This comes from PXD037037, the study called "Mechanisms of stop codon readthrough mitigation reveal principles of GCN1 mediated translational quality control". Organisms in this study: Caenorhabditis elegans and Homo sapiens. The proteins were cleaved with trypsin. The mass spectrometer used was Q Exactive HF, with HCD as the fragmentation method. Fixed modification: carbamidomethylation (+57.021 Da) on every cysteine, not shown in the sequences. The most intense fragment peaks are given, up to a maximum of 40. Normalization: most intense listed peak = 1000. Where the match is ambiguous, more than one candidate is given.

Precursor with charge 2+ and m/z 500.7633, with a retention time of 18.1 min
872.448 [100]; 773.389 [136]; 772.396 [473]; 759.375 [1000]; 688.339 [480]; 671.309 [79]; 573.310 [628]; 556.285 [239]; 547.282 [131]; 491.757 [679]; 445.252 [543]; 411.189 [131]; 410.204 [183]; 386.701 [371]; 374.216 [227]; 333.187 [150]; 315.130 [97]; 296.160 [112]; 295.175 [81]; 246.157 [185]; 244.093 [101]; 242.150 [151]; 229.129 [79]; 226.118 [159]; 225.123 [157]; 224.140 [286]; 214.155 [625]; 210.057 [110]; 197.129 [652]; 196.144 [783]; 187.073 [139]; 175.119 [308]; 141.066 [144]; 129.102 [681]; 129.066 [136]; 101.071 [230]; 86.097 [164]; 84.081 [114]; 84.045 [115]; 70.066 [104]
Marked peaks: 175.119 y1 +R, 246.157 y2 +A, 374.216 y3 +Q, 445.252 y4 +A, 573.310 y5 +Q, 688.339 y6 +D, 759.375 y7 +A, 242.150 b2 +QL, 229.129 y2-NH3, 556.285 y5-NH3, 671.309 y6-NH3, 224.140 b2-H2O, 225.123 b2-NH3, 295.175 b3-H2O, 296.160 b3-NH3, 410.204 b4-H2O, 411.189 b4-NH3, 101.071 a1, 214.155 a2, 491.757 prec-H2O++, 187.073 internal-AD, 244.093 internal-DQ, 315.130 internal-ADQ, 84.045 Imm-Q-NH3, 86.097 Imm-L/I
Interpretation: QLADQAQAR [confident, 99%]
Calculated mass: 999.5098 Da; Explained intensity: 62%; Bond coverage: 7 of 8; Taxon: Caenorhabditis elegans; Observed mass: 999.512 Da; Residues the ladder does not order: Q1-L2